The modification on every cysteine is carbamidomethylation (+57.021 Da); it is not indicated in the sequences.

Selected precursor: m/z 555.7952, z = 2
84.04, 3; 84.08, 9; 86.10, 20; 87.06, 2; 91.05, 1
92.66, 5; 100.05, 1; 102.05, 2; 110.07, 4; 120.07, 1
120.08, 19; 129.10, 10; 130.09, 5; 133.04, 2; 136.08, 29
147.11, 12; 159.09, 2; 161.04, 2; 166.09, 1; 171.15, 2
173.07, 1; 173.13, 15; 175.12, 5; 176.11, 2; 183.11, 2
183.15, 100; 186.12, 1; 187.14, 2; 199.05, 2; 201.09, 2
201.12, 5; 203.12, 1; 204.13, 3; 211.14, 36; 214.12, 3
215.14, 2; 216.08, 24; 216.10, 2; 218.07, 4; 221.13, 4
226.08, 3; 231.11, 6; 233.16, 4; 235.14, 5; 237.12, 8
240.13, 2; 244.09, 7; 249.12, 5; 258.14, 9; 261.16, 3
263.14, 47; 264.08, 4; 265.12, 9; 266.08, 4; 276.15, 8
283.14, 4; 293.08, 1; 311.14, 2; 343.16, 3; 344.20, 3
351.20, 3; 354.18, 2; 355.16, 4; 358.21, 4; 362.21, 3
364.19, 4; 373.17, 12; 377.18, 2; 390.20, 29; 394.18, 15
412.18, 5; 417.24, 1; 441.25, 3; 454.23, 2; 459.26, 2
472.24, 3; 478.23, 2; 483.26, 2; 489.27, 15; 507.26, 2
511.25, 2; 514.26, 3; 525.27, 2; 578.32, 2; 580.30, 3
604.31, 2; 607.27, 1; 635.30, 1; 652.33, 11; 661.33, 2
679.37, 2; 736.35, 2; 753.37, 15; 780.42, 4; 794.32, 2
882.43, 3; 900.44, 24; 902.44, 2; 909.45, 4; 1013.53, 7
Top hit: PLFTYVNEK
Estimated probability: 99%
Other candidates: -
PTMs: none | Protein: Uridylate-specific endoribonuclease (ENDOU, P21128) | Precursor neutral mass: 1109.576 Da
Identified fragments: 84.04 -> immonium E-H2O; 84.08 -> immonium K-NH3; 86.10 -> immonium L/I; 87.06 -> immonium N; 102.05 -> immonium E; 120.08 -> immonium F; 129.10 -> y1-H2O+; 130.09 -> y1-NH3+; 136.08 -> immonium Y; 147.11 -> y1+; 183.15 -> a2+; 186.12 -> int(VN-CO); 211.14 -> b2+; 214.12 -> int(VN); 216.10 -> int(NE-CO); 221.13 -> int(FT-CO); 226.08 -> int(NE-H2O); 231.11 -> int(FT-H2O); 233.16 -> int(LF-CO); 235.14 -> int(YV-CO); 237.12 -> int(TY-CO); 244.09 -> int(NE); 249.12 -> int(FT); 258.14 -> y2-H2O+; 261.16 -> int(LF); 263.14 -> int(YV); 265.12 -> int(TY); 276.15 -> y2+; 343.16 -> int(VNE); 344.20 -> int(LFT-H2O); 358.21 -> b3+; 362.21 -> int(LFT); 364.19 -> int(TYV); 373.17 -> y3-NH3+; 377.18 -> int(YVN); 390.20 -> y3+; 394.18 -> int(FTY-H2O); 412.18 -> int(FTY); 441.25 -> b4-H2O+; 459.26 -> b4+; 472.24 -> y4-NH3+; 478.23 -> int(TYVN); 489.27 -> y4+; 511.25 -> int(FTYV); 525.27 -> int(LFTY); 604.31 -> b5-H2O+; 635.30 -> y5-NH3+; 652.33 -> y5+; 736.35 -> y6-NH3+; 753.37 -> y6+; 882.43 -> y7-H2O+; 900.44 -> y7+; 1013.53 -> y8+

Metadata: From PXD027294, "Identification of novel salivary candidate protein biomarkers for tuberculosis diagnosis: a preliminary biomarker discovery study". Organism(s): Homo sapiens. The sample: material: saliva. Protein digestion was performed with trypsin. Data were collected with HCD fragmentation on Q Exactive.